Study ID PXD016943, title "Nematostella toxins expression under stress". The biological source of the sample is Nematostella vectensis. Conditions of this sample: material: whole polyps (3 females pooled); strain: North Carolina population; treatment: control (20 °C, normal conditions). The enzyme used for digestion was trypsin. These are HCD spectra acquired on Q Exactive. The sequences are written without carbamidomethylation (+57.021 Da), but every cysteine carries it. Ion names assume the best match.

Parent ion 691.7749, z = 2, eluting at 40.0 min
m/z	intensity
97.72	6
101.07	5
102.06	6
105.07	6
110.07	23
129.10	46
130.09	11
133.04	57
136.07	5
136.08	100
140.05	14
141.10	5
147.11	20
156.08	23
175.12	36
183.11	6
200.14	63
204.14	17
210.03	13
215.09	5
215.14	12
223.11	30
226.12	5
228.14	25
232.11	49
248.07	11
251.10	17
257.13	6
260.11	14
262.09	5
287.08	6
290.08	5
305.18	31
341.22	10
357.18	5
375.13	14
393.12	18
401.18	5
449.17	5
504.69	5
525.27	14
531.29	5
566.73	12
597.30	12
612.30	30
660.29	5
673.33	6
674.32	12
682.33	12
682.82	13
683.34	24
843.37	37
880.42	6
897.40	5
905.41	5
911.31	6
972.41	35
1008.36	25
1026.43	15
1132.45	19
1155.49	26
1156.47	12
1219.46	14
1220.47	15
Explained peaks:
y1 147.11
y2 204.14
y3 305.18
y5 525.27
y6 612.30
y7 683.34
y8 843.37
y9 972.41
y10 1132.45
y10 2+ 566.73
b2 251.10
y1-H2O 129.10
y1-NH3 130.09
b3-H2O 393.12
a2 223.11
immonium E 102.06
immonium C(cam) 133.04
immonium Y 136.08
ID: YSCECASGYTGK
Confidence: almost certain, 99%
Modifications: only the fixed ones
Chemical formula: C56H83N15O22S2
Backbone bonds with an ion: 9 of 11
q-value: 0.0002
From protein: EGF-like domain-containing protein (NEMVEDRAFT_v1g87929, A7RNQ6)
Residues: 294-305
Organism: Nematostella vectensis
Neutral mass: 1381.535 Da
Order not fixed by the main ion series: Y1-S2, G8-Y9